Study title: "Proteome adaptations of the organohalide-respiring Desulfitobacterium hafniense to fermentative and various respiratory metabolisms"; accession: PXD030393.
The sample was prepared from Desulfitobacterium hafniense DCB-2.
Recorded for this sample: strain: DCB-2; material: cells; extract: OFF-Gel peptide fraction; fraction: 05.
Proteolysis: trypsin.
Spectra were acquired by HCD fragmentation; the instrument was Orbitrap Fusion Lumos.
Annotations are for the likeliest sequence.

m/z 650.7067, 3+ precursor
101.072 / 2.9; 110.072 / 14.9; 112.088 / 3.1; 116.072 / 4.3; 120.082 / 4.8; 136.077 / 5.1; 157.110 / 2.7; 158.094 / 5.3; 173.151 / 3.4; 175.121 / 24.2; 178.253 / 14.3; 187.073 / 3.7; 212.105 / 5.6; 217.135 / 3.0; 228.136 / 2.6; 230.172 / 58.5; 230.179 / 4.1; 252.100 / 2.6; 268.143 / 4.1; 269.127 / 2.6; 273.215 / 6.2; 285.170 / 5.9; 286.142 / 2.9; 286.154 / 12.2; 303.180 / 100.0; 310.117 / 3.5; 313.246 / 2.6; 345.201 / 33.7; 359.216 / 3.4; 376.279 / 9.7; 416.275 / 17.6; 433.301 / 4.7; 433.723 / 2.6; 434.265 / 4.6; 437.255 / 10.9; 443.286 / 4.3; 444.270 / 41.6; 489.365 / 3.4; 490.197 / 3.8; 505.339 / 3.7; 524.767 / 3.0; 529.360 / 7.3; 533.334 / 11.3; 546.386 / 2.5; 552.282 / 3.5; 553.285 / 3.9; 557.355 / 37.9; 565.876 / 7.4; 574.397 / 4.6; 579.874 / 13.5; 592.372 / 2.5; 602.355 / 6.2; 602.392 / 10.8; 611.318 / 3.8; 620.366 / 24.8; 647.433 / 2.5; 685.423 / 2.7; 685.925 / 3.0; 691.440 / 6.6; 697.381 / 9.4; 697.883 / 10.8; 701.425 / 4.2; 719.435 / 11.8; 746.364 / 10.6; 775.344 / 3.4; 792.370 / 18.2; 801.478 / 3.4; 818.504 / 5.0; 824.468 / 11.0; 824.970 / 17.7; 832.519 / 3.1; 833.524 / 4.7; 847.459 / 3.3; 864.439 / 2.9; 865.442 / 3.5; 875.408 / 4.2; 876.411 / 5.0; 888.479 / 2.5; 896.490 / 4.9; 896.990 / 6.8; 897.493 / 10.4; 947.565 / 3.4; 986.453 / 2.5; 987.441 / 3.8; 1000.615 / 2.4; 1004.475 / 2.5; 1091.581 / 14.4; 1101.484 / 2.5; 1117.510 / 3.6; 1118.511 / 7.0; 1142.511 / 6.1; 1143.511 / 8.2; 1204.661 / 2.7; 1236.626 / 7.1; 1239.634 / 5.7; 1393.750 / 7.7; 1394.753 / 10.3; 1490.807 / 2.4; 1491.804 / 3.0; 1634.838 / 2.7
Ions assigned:
303.180 y2
230.172 cleaved tag
444.270 b2
557.355 b3
345.201 b1
175.121 y1
792.370 y6
824.970 b10 2+ 13C
416.275 a2
579.874 b6 2+
286.154 y2-NH3
824.468 b10 2+
602.392 int(PFK(tmt))
697.883 y9 2+ 13C
1394.753 y9 13C
697.381 y9 2+
1393.750 y9
529.360 a3
285.170 y2-H2O
212.105 int(PN)
158.094 y1-NH3
136.077 imm Y
120.082 imm F
490.197 int(PNYD)
505.339 int(FK(tmt))
775.344 y6-NH3
801.478 b5
112.088 imm R-NH3
685.925 b8 2+ 13C
101.072 imm Q
157.110 y1-H2O
685.423 b8 2+
Top candidate: (tmt)-DVIPFK(tmt)PNYDQR, secure
Molecular formula: C84[13C]8H142N20[15N]2O24
Calculated monoisotopic mass: 1949.0776 Da
Error: +10.6 ppm
Share of listed intensity explained: 58%
From protein: DNA topoisomerase (ATP-hydrolyzing) (Dhaf_2677, B8FW91)
Position in protein: 141-152
Species: Desulfitobacterium hafniense
Neutral mass: 1949.098 Da
Order not fixed by the main ion series: P4-F5, P7-N8, Y9-D10